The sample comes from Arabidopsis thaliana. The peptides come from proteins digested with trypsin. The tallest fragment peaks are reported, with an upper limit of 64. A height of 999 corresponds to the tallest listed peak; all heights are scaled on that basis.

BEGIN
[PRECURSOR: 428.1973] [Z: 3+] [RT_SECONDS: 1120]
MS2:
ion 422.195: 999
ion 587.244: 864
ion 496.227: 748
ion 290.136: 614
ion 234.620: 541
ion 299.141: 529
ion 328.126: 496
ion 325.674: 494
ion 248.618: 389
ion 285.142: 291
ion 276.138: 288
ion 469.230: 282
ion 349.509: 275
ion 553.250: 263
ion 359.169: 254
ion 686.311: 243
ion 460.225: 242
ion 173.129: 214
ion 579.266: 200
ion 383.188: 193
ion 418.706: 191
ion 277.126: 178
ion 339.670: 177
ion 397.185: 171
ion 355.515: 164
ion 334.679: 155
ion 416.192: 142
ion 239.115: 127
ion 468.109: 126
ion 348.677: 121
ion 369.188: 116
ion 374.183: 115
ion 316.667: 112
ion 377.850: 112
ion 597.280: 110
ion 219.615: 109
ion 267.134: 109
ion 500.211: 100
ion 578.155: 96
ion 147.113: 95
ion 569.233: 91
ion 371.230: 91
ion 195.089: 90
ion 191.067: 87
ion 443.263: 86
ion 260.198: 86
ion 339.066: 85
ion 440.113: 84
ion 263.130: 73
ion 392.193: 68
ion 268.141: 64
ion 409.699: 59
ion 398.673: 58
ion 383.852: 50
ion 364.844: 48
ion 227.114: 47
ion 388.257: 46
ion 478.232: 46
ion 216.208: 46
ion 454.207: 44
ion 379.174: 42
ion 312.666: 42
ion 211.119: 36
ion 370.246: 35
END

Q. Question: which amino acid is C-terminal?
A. The residue is aspartate (D).

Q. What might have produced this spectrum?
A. SRDHTVSATHGD
Probability: 0.99

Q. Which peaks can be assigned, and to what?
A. y(2) (191.067) | int(HG) (195.089) | int(HT-28) (211.119) | b(2)-17 (227.114) | int(HT) (239.115) | b(4)^2 (248.618) | b(5)-18^2 (290.136) | b(5)^2 (299.141) | y(3) (328.126) | b(6)-18^2 (339.670) | b(6)^2 (348.677) | b(3) (359.169) | b(7)-18^2 (383.188) | b(7)^2 (392.193) | int(SATH) (397.185) | b(8)-18^2 (418.706) | precursor-18^3 (422.195) | b(9)-18^2 (469.230) | b(9)^2 (478.232) | b(4) (496.227) | y(5) (500.211) | y(6)-18 (569.233) | b(5)-18 (579.266) | y(6) (587.244) | b(5) (597.280) | y(7) (686.311)

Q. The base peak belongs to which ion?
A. It is precursor-18^3 at m/z 422.195: the whole peptide after loss of water.

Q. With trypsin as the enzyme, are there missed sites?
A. Missed sites: 1, after R2.